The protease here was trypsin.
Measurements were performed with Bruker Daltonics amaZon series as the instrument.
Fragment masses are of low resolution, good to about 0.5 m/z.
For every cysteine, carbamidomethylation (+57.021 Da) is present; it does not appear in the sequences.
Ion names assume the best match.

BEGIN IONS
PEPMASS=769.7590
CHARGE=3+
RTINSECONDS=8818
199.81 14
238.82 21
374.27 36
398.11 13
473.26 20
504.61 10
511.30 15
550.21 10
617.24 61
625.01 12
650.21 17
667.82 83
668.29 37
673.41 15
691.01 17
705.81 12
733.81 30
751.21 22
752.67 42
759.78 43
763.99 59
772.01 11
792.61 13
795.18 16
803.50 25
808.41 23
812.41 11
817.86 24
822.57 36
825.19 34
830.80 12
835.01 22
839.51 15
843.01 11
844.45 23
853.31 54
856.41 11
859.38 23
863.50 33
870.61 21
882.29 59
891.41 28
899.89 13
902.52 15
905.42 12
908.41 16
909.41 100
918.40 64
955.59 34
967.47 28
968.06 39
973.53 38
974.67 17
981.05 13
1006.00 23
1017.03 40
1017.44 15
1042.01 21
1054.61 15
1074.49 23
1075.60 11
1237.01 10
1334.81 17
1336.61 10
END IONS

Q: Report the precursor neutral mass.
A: That works out to 2306.255 Da: (m/z − 1.00728) × 3.

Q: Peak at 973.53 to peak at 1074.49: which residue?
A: For a gap of 100.96, the match is threonine (T), with residue mass 101.05.

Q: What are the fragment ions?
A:
* 374.27 = y3
* 473.26 = y4
* 909.41 = y8
* 617.24 = y12^2
* 1334.81 = y13
* 667.82 = y13^2
* 752.67 = y15^2
* 817.86 = y16^2
* 955.59 = y18^2
* 1054.61 = y20^2
* 398.11 = b4
* 511.30 = b5
* 803.50 = b7
* 973.53 = b9
* 1074.49 = b10
* 650.21 = b13^2
* 882.29 = b17^2
* 918.40 = b18^2
* 967.47 = b19^2
* 1017.03 = b20^2
* 891.41 = y8-H2O
* 691.01 = b14-H2O^2
* 763.99 = p-H2O^3
* 974.67 = b9 13C
* 1075.60 = b10 13C

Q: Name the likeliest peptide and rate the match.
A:
* AQVVLYEGITPGAVDYSAVVQK - 0.99

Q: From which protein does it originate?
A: Branched-chain amino acid ABC transporter periplasmic protein (dsmv_0753, S7UUK5), residues 198 to 219.

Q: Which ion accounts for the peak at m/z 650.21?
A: m/z 650.21 is assigned as b13^2, that is, the first 13 residues (AQVVLYEGITPGA), charge 2+.